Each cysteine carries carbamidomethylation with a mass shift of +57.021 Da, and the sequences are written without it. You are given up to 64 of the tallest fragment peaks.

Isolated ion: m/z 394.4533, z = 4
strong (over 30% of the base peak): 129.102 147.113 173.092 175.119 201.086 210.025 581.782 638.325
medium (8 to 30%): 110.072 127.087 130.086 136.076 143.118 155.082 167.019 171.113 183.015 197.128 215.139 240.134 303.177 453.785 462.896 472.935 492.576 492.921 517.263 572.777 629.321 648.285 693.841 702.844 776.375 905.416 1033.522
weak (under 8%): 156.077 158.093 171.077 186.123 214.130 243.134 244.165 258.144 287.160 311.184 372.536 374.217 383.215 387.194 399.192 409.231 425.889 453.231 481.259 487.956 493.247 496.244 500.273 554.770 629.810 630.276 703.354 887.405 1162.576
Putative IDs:
1. VAEIEKEKEENEK | 99%
Monoisotopic mass: 1573.7835 Da; Bond coverage: 9 of 12; From protein: Proteasome subunit alpha type-7 (PSMA7, O14818); Organism: Homo sapiens; Measured neutral mass: 1573.784 Da; Stretches of unproven order: E9-E12
Identified fragments: {"129.102": "y1-H2O", "130.086": "y1-NH3", "143.118": "a2", "147.113": "y1", "171.113": "b2", "173.092": "internal AE-CO", "201.086": "internal AE", "215.139": "internal EI-CO", "243.134": "internal EI", "258.144": "y2-H2O", "425.889": "y10+++", "492.576": "y12+++", "500.273": "internal EIEK", "517.263": "y8++", "572.777": "y9-H2O++", "581.782": "y9++", "629.321": "y10-H2O++", "629.810": "y10-NH3++", "630.276": "y5-H2O", "638.325": "y10++", "648.285": "y5", "693.841": "y11-H2O++", "702.844": "y11++", "776.375": "y6", "887.405": "y7-H2O", "905.416": "y7", "1033.522": "y8", "1162.576": "y9"}

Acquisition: Sample source (organism): Homo sapiens. Sample conditions: material: lung tissue; clinical group: lung adenocarcinoma tumor; method: nanoLC-MS/MS, Q Exactive Plus, data-dependent, label-free. Dissociation method: HCD.